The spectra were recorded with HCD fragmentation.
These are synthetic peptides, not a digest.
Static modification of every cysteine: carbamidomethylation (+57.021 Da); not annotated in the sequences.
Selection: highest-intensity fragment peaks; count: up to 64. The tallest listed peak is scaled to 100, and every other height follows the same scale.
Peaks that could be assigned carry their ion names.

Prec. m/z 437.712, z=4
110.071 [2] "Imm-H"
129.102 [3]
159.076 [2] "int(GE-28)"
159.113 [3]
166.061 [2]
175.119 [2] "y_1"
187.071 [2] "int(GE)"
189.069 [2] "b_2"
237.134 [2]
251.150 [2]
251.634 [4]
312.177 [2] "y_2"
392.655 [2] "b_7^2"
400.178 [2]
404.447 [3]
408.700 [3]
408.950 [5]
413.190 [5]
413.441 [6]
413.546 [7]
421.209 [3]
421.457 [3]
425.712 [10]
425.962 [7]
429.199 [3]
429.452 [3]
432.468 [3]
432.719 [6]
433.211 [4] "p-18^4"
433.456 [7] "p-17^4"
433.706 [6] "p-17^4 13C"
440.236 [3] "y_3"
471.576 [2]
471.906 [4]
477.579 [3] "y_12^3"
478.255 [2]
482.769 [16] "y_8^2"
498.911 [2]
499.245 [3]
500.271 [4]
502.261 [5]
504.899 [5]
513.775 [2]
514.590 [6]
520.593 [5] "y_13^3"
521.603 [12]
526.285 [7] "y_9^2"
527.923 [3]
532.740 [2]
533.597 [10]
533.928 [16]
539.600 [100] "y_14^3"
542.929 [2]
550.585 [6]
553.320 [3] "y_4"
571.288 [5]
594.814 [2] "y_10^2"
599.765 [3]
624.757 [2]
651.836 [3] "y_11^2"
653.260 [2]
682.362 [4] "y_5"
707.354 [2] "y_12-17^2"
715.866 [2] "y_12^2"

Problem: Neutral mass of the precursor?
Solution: By the relation M = (m/z − 1.00728) × 4, M is 1746.819 Da.

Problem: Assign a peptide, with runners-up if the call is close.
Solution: MGEQNHSPGKELQHR - near certain, 99%